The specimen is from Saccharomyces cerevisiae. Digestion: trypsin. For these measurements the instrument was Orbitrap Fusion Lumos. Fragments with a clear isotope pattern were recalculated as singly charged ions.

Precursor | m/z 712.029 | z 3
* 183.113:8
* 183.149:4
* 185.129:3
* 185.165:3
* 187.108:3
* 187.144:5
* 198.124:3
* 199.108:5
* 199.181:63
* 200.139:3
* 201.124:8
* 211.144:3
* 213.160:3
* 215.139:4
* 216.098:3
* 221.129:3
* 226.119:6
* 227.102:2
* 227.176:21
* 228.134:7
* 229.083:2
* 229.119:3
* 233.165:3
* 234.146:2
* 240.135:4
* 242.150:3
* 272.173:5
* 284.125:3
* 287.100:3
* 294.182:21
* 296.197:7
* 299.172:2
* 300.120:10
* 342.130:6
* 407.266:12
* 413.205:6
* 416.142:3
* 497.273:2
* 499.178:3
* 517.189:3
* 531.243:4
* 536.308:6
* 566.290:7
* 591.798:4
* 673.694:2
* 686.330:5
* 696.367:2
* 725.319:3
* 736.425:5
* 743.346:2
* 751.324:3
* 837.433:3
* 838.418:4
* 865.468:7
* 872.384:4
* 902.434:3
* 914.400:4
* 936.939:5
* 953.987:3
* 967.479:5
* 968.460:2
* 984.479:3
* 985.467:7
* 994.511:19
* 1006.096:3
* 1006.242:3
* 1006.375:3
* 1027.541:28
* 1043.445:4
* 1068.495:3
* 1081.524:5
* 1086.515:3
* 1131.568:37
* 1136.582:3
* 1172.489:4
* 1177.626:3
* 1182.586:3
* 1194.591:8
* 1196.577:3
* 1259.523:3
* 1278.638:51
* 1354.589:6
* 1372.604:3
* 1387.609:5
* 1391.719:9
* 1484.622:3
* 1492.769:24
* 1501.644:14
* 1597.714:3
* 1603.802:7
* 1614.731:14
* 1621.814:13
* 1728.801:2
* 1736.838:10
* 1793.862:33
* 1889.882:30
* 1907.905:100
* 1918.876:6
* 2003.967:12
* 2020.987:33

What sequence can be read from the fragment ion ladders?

Precursor m/z = 712.029, charge = 3+, neutral mass = 2133.065 Da.

From a start of water plus a proton (19.018), the y ions read from the C-terminal end:
y2 294.182: +275.164 = perhaps F + K (order unknown)
y3 407.266: +113.084 = L/I
y4 536.308: +129.042 = E
y6 736.425: +200.117 = perhaps L/I + S, or T + V (order unknown)
y7 865.468: +129.043 = E
y8 994.511: +129.043 = E
y9 1131.568: +137.057 = H
y10 1278.638: +147.070 = F
y11 1391.719: +113.081 = L/I
y12 1492.769: +101.050 = T
y13 1621.814: +129.045 = E
y14 1736.838: +115.024 = D
y15 1793.862: +57.024 = G
y16 1907.905: +114.043 = N
y17 2020.987: +113.082 = L/I
From: last y ion; to: whole peptide (MH+); difference: 113.09 = L/I

From these steps alone: LLNGDETLFHEE(200.117 Da)EL(275.164 Da). Leu and Ile weigh the same, so both are written L.

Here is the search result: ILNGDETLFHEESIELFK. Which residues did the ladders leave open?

- SI: calculated 200.116, observed 200.117
- FK: calculated 275.163, observed 275.164
Whole peptide: calculated 2133.063 Da, measured 2133.065.

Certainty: 99%
Peak labels:
1907.905 y16
199.181 a2
1278.638 y10
1131.568 y9
1793.862 y15
2020.987 y17
1889.882 y16-H2O
1492.769 y12
227.176 b2
294.182 y2
994.511 y8
1621.814 y13
407.266 y3
2003.967 y17-NH3
1736.838 y14
1391.719 y11
201.124 int. SI
183.113 int. SI-H2O
865.468 y7
566.290 y9++
228.134 int. LN
1603.802 y13-H2O
536.308 y4
736.425 y6
187.144 int. TL-CO
215.139 int. TL
416.142 int. NGDE
287.100 int. NGD
200.139 int. LN-CO
696.367 y11++